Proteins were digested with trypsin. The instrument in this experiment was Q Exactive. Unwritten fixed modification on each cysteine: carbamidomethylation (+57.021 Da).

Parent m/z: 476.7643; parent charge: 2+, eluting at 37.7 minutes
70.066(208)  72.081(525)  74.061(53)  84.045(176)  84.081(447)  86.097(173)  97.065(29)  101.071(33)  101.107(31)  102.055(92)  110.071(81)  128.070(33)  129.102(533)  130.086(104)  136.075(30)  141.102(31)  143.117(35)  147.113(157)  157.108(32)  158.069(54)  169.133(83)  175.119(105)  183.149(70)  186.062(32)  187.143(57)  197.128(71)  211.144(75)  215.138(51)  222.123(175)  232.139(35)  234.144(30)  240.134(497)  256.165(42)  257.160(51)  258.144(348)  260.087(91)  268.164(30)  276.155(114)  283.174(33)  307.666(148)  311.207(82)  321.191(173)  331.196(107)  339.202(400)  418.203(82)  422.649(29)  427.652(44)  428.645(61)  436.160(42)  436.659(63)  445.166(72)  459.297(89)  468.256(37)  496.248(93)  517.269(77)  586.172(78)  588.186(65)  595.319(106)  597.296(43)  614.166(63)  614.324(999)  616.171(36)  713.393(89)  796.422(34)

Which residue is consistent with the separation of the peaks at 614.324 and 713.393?
Observed difference: 99.069. Matching residue: valine (V). Residue mass: 99.068.

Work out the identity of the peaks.
y1 +R (175.119), y3 +NE (418.203), y4 +V (517.269), y5 +P (614.324), y5 2+ (307.666), y6 +V (713.393), b2 +(-17.03)-QK (240.134), b3 +V (339.202), b5 2+ +PV (268.164), y1-H2O (157.108), y5-NH3 (597.296), b2-H2O (222.123), b3-H2O (321.191), a1 (84.045), a3 (311.207), int. VP-CO (169.133), int. VP (197.128), imm. P (70.066), imm. V (72.081), imm. K-NH3 (84.081), imm. Q (101.071), imm. K (101.107), imm. E (102.055)

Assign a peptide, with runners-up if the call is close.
{"(-17.03)-QKVPVNER": "very strong, 99%"}

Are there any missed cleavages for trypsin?
The sequence shows 1: after K2.

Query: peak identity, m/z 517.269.
Peak at m/z 517.269, assigned y4: the last 4 residues (VNER), charge 1+.